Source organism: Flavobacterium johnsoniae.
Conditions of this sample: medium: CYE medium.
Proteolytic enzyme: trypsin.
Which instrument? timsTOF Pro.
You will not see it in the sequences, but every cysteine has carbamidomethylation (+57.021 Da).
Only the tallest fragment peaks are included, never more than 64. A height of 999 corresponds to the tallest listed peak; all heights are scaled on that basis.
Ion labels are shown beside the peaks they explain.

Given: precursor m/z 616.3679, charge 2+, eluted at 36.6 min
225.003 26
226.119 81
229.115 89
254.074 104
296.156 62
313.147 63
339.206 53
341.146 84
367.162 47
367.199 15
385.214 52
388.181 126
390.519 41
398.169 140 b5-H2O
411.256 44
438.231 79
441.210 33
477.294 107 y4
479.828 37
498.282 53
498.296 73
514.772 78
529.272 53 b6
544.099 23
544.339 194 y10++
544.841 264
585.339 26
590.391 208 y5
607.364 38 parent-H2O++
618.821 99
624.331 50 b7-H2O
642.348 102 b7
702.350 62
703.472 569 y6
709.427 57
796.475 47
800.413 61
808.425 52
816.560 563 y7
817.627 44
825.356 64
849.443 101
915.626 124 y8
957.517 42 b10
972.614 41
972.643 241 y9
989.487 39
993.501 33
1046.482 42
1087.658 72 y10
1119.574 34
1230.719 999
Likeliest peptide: GSN(deam)GVILITTKK, near certain, 99%
Mods: deamidation on N3 | Calculated monoisotopic mass: 1230.7184 Da | Precursor mass error: +2.3 ppm | Bonds covered: 8 of 11 | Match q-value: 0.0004 | Order taken from the database: G1-S2